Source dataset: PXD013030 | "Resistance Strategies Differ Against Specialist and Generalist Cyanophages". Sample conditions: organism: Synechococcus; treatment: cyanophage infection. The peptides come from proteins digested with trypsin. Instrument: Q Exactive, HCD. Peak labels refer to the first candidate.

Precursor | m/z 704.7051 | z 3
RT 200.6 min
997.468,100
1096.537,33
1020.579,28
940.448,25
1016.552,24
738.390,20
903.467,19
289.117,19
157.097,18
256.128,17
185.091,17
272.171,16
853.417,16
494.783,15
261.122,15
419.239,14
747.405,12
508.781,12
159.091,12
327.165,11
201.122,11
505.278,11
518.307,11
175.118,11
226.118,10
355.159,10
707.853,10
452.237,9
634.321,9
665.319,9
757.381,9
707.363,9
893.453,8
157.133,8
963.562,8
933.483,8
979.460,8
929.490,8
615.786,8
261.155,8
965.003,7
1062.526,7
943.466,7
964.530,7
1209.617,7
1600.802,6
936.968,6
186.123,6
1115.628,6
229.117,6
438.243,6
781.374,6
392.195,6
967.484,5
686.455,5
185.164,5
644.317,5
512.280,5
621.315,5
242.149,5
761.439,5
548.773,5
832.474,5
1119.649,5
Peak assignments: y1 +R at 175.118, y2 +P at 272.171, y3 +F at 419.239, y4 +V at 518.307, y6 +D[+57.0215]Y at 853.417, y7 +S at 940.448, y8 +G at 997.468, y9 +V at 1096.537, y9(2+) at 548.773, y10 +L at 1209.617, y13 +PFF at 1600.802, b2 +SP at 185.091, b3 +A at 256.128, b4 +A at 327.165, b6 +GK at 512.280, b9 +PFF at 903.467, b9(2+) at 452.237, b10 +L at 1016.552, b10(2+) at 508.781, b11 +V at 1115.628, y8-18 at 979.460, b8-18 at 738.390, b14-18(2+) at 707.363, b14-17(2+) at 707.853, a2 at 157.097, internal GK at 186.123, internal PFF at 392.195, internal PFFL at 505.278
Potential peptides:
- SPAAGKPFFLVGSD[+57.0215]YVFPR (low, 55%)
- other (low, 45%)